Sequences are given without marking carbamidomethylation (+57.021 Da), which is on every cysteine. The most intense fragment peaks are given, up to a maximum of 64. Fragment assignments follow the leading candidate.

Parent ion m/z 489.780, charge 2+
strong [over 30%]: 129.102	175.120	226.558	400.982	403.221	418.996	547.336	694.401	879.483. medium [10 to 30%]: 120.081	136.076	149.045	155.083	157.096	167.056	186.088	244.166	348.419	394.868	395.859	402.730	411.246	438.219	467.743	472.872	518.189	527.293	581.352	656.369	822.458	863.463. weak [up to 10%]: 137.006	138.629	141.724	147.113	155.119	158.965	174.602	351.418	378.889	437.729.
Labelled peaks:
147.11	y1
244.17	y2
547.34	y4
694.40	y5
822.46	y6
879.48	y7
157.10	b2
403.22	y6-NH3(2+)
129.10	a2
120.08	imm. F
Rank 1: VGQFFRPK
Conf.: 0.99
Alternative assignments: none close
Modifications: none | Molecular formula: C47H71N13O10 | Calculated monoisotopic mass: 977.5447 Da | Bond coverage: 6 of 7 | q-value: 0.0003 | From protein: Pyruvate decarboxylase (FOMPIDRAFT_1025354, S8DTF3) | Measured neutral mass: 977.545 Da | Residues whose order the peaks leave open: F5-R6

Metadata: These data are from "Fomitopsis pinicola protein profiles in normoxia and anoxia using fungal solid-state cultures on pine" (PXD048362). Organism: Fomitopsis pinicola. Proteins were subjected to digestion with trypsin. Run on Orbitrap Exploris 480.